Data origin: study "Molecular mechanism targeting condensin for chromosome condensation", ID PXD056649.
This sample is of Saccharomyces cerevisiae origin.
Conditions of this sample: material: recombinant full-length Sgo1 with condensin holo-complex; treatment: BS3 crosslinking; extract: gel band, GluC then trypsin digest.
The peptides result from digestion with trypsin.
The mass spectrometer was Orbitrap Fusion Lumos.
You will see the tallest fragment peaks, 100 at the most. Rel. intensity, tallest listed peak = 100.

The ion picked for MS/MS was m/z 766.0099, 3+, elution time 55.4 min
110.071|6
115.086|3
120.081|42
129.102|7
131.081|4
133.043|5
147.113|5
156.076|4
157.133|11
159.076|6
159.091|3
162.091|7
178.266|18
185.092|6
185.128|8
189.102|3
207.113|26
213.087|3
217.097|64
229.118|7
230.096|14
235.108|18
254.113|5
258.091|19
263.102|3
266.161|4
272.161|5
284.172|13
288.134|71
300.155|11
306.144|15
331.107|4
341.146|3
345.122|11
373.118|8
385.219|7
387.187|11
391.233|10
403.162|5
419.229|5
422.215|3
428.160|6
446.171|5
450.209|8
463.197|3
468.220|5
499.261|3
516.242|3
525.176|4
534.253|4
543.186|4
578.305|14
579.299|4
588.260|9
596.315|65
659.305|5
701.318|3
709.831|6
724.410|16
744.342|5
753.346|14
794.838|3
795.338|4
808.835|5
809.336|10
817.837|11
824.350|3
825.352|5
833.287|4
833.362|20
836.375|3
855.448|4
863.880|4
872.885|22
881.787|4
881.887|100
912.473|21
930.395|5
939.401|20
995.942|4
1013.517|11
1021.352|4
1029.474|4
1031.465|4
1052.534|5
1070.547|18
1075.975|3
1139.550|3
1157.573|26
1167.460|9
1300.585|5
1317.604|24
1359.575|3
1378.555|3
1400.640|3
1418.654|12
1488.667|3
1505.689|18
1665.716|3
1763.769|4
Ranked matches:
1. FSALDPC(+57.02)STC(+57.02)SGTGMKPNTHK: 99%
Formula: C94H150N28O33S3
Intensity explained: 83%
Bonds covered: 19 of 20
Protein: DnaJ homolog 1, mitochondrial (MDJ1, P35191)
Protein positions: 224-244
Precursor neutral mass: 2295.008 Da
Fragment annotation:
110.071,Imm-H
120.081,Imm-F
129.102,y(1)-H2O
131.081,int. SA-CO
133.043,Imm-C(cam)
147.113,y(1)
157.133,int. AL-CO
159.076,int. SA
185.092,int. DP-CO
185.128,int. AL
207.113,a(2)
213.087,int. DP
217.097,b(2)-H2O
229.118,int. LD
230.096,int. PC(+57.02)-CO
235.108,b(2)
258.091,int. PC(+57.02)
266.161,y(2)-H2O
272.161,int. SAL
284.172,y(2)
288.134,b(3)-H2O
300.155,int. ALD
306.144,b(3)
345.122,int. PC(+57.02)S
373.118,int. DPC(+57.02)
385.219,y(3)
387.187,int. SALD
391.233,a(4)
419.229,b(4)
446.171,int. PC(+57.02)ST
450.209,int. PNTH
499.261,y(4)
516.242,b(5)-H2O
534.253,b(5)
578.305,y(5)-H2O
596.315,y(5)
659.305,y(12) 2+
701.318,y(13)-NH3 2+
709.831,y(13) 2+
724.410,y(6)
744.342,y(14)-H2O 2+
753.346,y(14) 2+
824.350,y(15)-H2O 2+
833.362,y(15) 2+
855.448,y(7)
872.885,y(16)-H2O 2+
881.887,y(16) 2+
912.473,y(8)
930.395,y(17)-H2O 2+
939.401,y(17) 2+
995.942,y(18) 2+
1013.517,y(9)
1031.465,y(19) 2+
1052.534,y(10)-H2O
1070.547,y(10)
1157.573,y(11)
1300.585,y(12)-NH3
1317.604,y(12)
1400.640,y(13)-H2O
1418.654,y(13)
1488.667,y(14)-NH3
1505.689,y(14)
1665.716,y(15)